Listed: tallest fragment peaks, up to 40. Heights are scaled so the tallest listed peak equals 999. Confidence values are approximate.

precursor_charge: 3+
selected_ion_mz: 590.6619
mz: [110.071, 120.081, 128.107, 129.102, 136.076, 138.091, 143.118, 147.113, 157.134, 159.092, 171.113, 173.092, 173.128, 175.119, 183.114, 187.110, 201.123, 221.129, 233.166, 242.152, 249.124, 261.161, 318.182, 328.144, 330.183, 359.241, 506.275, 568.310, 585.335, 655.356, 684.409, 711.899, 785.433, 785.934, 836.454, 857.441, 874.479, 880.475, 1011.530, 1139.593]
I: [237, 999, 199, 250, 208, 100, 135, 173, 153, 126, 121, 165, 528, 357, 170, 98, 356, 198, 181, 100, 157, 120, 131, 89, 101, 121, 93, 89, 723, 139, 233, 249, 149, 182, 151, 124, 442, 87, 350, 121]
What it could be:
1) VTFLGLQHW(kyn)VPELAR 90%
PTMs: oxidation to kynurenine on W9 | Formula: C83H128N22O21 | Cleavages seen: 10 of 14 | Source protein: Lactadherin (MFGE8, Q08431) | Residues: 93-107 | Taxon: Homo sapiens | Measured neutral mass: 1768.964 Da | Order taken from the database: V1-T2, G5-L6, P11-E12, L13-A14
Peak assignments: H immonium 110.071, F immonium 120.081, LG-CO internal 143.118, W immonium 159.092, LG internal 171.113, a2 173.128, y1 175.119, b2-H2O 183.114, b2 201.123, TF-CO internal 221.129, FL-CO internal 233.166, LQ internal 242.152, TF internal 249.124, FL internal 261.161, FLG internal 318.182, HW(kyn) internal 328.144, b3-H2O 330.183, y3 359.241, y8 2+ 506.275, y5-NH3 568.310, y5 585.335, y11 2+ 655.356, y6 684.409, y12 2+ 711.899, y13 2+ 785.433, y13 2+ 13C 785.934, y7-NH3 857.441, y7 874.479, y8 1011.530, y9 1139.593

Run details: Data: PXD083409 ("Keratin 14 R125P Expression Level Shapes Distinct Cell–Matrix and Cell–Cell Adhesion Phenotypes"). The sample derives from Homo sapiens. Digestion enzyme: trypsin. Measurements were performed with Q Exactive HF as the instrument.